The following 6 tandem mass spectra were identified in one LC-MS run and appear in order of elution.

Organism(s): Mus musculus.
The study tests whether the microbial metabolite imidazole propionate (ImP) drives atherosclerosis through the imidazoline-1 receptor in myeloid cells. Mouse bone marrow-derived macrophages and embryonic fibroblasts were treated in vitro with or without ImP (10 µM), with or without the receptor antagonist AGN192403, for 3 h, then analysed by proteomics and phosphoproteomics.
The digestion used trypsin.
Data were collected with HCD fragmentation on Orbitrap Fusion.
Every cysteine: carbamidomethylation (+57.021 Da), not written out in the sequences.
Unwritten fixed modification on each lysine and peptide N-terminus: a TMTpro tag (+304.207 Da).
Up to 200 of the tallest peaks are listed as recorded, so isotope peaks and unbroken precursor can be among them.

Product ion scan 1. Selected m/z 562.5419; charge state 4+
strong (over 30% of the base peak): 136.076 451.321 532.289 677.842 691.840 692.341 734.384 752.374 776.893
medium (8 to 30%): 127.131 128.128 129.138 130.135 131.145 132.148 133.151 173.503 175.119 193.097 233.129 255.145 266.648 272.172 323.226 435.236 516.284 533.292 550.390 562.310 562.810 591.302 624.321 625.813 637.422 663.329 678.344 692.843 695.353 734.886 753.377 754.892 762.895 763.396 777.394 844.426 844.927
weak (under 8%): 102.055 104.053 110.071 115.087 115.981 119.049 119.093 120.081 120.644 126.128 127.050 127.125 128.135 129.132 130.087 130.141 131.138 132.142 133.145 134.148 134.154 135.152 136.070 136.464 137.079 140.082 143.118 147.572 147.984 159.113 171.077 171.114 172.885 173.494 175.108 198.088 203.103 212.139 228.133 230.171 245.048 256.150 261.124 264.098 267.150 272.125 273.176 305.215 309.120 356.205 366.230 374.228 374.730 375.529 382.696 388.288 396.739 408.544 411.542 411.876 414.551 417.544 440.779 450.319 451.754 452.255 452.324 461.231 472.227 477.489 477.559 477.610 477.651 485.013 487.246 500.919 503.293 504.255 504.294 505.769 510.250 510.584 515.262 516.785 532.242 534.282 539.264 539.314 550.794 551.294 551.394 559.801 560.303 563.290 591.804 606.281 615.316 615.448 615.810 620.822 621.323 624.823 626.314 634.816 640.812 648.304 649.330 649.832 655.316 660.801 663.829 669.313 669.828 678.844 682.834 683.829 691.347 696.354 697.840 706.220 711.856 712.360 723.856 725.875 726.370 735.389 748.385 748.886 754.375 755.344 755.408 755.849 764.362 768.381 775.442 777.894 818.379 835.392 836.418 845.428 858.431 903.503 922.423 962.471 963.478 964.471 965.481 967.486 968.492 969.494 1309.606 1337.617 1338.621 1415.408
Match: FSVHQQSEM[Oxidation]DTSVK
Posterior probability: 90%
Modifications: oxidation on M9
Observed mass: 2246.138 Da
What each peak is: 451.321 is y1 | 128.128 is tag reporter | 550.390 is y2 | 131.145 is tag reporter | 133.151 is tag reporter | 516.284 is b6 2+ | 637.422 is y3 | 127.131 is tag reporter | 624.321 is b8 2+ | 130.135 is tag reporter | 129.138 is tag reporter | 132.148 is tag reporter | 127.125 is tag reporter | 132.142 is tag reporter | 129.132 is tag reporter | 624.823 is b8 2+ isotope | 133.145 is tag reporter | 452.255 is b5 2+ | 110.071 is imm(H) | 130.141 is tag reporter | 131.138 is tag reporter | 615.316 is b8-H2O 2+ | 126.128 is tag reporter | 775.442 is b4 | 516.785 is b6 2+ isotope | 550.794 is b7-H2O 2+ | 452.324 is y1 isotope | 134.148 is tag reporter | 128.135 is tag reporter | 559.801 is b7 2+ | 560.303 is b7 2+ isotope | 135.152 is tag reporter | 134.154 is tag reporter | 551.294 is b7-H2O 2+ isotope | 305.215 is intact tag | 551.394 is y2 isotope | 903.503 is b5 | 697.840 is b9 2+ | 615.810 is b8-NH3 2+ | 539.314 is b2 | 102.055 is imm(E) | 120.081 is imm(F) | 104.053 is imm(M)

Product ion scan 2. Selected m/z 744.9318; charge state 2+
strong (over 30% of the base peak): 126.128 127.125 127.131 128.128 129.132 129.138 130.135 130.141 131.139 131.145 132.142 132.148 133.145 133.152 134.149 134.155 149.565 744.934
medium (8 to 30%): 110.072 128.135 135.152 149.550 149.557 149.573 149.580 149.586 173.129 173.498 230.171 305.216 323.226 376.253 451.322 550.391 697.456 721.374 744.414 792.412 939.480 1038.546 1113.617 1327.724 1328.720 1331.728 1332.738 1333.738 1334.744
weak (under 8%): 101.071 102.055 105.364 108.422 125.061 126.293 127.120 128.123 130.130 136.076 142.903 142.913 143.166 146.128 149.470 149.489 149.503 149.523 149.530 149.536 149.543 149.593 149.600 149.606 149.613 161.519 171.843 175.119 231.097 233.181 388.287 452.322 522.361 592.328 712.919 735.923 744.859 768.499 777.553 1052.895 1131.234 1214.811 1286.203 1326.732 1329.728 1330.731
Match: ASEEAFVK
Posterior probability: 99%
Modifications: only the fixed ones
Observed mass: 1487.849 Da
What each peak is: 744.934 is precursor 2+ | 128.128 is tag reporter | 131.145 is tag reporter | 129.138 is tag reporter | 133.152 is tag reporter | 127.131 is tag reporter | 130.135 is tag reporter | 132.148 is tag reporter | 127.125 is tag reporter | 130.141 is tag reporter | 129.132 is tag reporter | 133.145 is tag reporter | 134.149 is tag reporter | 131.139 is tag reporter | 132.142 is tag reporter | 134.155 is tag reporter | 126.128 is tag reporter | 135.152 is tag reporter | 128.135 is tag reporter | 451.322 is y1 | 305.216 is intact tag | 1038.546 is b7 | 792.412 is b5 | 939.480 is b6 | 376.253 is b1 | 1113.617 is y7 | 721.374 is b4 | 697.456 is y3 | 550.391 is y2 | 768.499 is y4 | 130.130 is tag reporter | 592.328 is b3 | 452.322 is y1 isotope | 128.123 is tag reporter | 127.120 is tag reporter | 735.923 is precursor-H2O 2+ | 102.055 is imm(E)

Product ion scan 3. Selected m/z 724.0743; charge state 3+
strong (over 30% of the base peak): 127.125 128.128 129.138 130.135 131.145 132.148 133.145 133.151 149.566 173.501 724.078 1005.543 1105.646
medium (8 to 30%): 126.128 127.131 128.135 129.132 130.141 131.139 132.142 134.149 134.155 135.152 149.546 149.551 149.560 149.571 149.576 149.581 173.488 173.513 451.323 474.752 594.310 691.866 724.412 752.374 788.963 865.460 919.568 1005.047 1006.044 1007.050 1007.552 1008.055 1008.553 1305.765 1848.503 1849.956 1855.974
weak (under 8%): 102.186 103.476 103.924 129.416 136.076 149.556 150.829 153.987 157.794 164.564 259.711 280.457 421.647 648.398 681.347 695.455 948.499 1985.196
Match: SSDSALTVWGTGKPR
Posterior probability: 90%
Modifications: only the fixed ones
Observed mass: 2169.201 Da
What each peak is: 724.078 is precursor 3+ | 130.135 is tag reporter | 133.151 is tag reporter | 1105.646 is y7 | 127.125 is tag reporter | 128.128 is tag reporter | 133.145 is tag reporter | 129.138 is tag reporter | 131.145 is tag reporter | 132.148 is tag reporter | 126.128 is tag reporter | 127.131 is tag reporter | 132.142 is tag reporter | 131.139 is tag reporter | 130.141 is tag reporter | 134.149 is tag reporter | 752.374 is b5 | 724.412 is precursor 3+ isotope | 129.132 is tag reporter | 919.568 is y6 | 135.152 is tag reporter | 1305.765 is y9 | 134.155 is tag reporter | 128.135 is tag reporter | 788.963 is y12 2+ | 865.460 is b6 | 594.310 is b3 | 948.499 is b7-H2O | 681.347 is b4 | 648.398 is int(GTGK)

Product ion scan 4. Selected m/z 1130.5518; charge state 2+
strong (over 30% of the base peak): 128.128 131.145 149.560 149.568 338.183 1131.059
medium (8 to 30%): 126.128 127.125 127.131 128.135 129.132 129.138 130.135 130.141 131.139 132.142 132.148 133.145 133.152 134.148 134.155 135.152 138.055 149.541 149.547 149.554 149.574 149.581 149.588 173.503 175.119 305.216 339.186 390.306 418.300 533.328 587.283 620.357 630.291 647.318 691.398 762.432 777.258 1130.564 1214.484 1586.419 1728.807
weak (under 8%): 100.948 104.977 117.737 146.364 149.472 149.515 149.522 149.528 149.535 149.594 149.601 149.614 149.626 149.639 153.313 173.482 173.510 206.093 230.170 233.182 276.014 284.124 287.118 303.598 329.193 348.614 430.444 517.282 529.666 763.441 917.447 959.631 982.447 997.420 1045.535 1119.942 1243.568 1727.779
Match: IDSAATSTYEVGNPPDYR
Posterior probability: 99%
Modifications: only the fixed ones
Observed mass: 2259.089 Da
What each peak is: 338.183 is y2 | 131.145 is tag reporter | 128.128 is tag reporter | 132.148 is tag reporter | 533.328 is b2 | 127.125 is tag reporter | 130.135 is tag reporter | 133.145 is tag reporter | 130.141 is tag reporter | 127.131 is tag reporter | 133.152 is tag reporter | 134.148 is tag reporter | 129.138 is tag reporter | 135.152 is tag reporter | 132.142 is tag reporter | 418.300 is b1 | 129.132 is tag reporter | 128.135 is tag reporter | 175.119 is y1 | 131.139 is tag reporter | 134.155 is tag reporter | 647.318 is y5 | 126.128 is tag reporter | 339.186 is y2 isotope | 762.432 is b5 | 390.306 is a1 | 691.398 is b4 | 305.216 is intact tag | 630.291 is y5-NH3 | 1130.564 is precursor 2+ | 620.357 is b3 | 763.441 is b5 isotope | 1727.779 is y16 | 917.447 is y8

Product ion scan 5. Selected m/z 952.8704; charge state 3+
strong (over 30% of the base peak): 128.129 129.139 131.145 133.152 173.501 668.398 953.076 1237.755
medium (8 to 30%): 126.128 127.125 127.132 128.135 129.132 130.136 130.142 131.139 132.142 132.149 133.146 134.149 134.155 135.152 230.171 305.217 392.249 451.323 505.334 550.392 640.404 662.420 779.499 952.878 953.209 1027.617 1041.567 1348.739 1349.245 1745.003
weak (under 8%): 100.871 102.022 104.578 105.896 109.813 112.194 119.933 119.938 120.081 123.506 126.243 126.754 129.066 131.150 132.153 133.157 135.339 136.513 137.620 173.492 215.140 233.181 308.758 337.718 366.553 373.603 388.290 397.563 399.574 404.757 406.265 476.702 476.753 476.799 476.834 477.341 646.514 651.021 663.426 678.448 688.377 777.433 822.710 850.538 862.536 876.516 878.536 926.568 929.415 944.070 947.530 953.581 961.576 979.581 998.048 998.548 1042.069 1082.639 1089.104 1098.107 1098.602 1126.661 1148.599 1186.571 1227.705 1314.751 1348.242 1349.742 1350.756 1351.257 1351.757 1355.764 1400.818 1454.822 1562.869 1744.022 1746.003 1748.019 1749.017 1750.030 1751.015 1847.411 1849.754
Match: TLEELEELGKEDSLPNK
Posterior probability: 90%
Modifications: only the fixed ones
Observed mass: 2855.589 Da
What each peak is: 133.152 is tag reporter | 128.129 is tag reporter | 129.139 is tag reporter | 131.145 is tag reporter | 127.132 is tag reporter | 132.149 is tag reporter | 127.125 is tag reporter | 130.136 is tag reporter | 451.323 is y1 | 133.146 is tag reporter | 129.132 is tag reporter | 134.149 is tag reporter | 131.139 is tag reporter | 132.142 is tag reporter | 662.420 is y3 | 953.209 is precursor 3+ isotope | 126.128 is tag reporter | 952.878 is precursor 3+ | 130.142 is tag reporter | 134.155 is tag reporter | 128.135 is tag reporter | 135.152 is tag reporter | 305.217 is intact tag | 1041.567 is b13 2+ | 998.048 is b12 2+ | 862.536 is y5 | 777.433 is b4 | 663.426 is y3 isotope | 1098.602 is b14 2+ isotope | 998.548 is b12 2+ isotope | 1148.599 is b7 | 1098.107 is b14 2+ | 1089.104 is b14-H2O 2+ | 1042.069 is b13 2+ isotope | 406.265 is b1 | 131.150 is tag reporter | 133.157 is tag reporter | 132.153 is tag reporter
Probable co-eluting peptide: SLYPLTFTQVK/2 at m/z 953.07, with 505.334 is b2 | 550.392 is y2 | 668.398 is b3 | 678.448 is y3 | 779.499 is y4 | 878.536 is b5 | 926.568 is y5 | 979.581 is b6 | 1027.617 is y6 | 1126.661 is b7 | 1227.705 is b8 | 1237.755 is y8 | 1355.764 is b9 | 1400.818 is y9 | 1454.822 is b10

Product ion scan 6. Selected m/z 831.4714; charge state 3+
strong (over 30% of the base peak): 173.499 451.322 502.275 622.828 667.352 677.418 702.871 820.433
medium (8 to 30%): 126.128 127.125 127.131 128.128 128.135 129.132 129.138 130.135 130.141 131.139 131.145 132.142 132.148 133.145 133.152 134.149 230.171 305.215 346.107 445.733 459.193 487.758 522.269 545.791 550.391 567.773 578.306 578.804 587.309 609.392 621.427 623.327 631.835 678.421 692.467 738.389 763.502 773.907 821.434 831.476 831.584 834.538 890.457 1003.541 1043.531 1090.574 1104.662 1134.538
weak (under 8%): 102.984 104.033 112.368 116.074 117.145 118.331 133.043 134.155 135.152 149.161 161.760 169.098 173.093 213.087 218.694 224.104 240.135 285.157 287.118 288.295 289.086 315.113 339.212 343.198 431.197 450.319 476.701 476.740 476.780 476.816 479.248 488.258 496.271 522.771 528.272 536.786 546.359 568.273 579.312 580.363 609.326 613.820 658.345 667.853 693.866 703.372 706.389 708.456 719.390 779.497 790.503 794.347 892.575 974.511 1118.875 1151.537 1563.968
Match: GLACNPGCIITQLLPEK
Posterior probability: 90%
Modifications: only the fixed ones
Observed mass: 2491.392 Da
What each peak is: 677.418 is y3 | 451.322 is y1 | 820.433 is b5 | 130.135 is tag reporter | 127.131 is tag reporter | 132.148 is tag reporter | 129.132 is tag reporter | 1134.538 is b8 | 133.152 is tag reporter | 133.145 is tag reporter | 127.125 is tag reporter | 131.145 is tag reporter | 128.128 is tag reporter | 129.138 is tag reporter | 134.149 is tag reporter | 130.141 is tag reporter | 131.139 is tag reporter | 821.434 is b5 isotope | 132.142 is tag reporter | 678.421 is y3 isotope | 128.135 is tag reporter | 126.128 is tag reporter | 305.215 is intact tag | 135.152 is tag reporter | 790.503 is y4 | 134.155 is tag reporter | 546.359 is b3 | 974.511 is b7 | 706.389 is b4 | 580.363 is y2 | 133.043 is imm(C(cam)) | 339.212 is y3 2+
Probable co-eluting peptide: DIGEGNLSTAAAAALAAAAVK/3 at m/z 831.81, with 550.391 is y2 | 621.427 is y3 | 692.467 is y4 | 719.390 is b4 | 763.502 is y5 | 834.538 is y6 | 890.457 is b6 | 1003.541 is b7 | 1090.574 is b8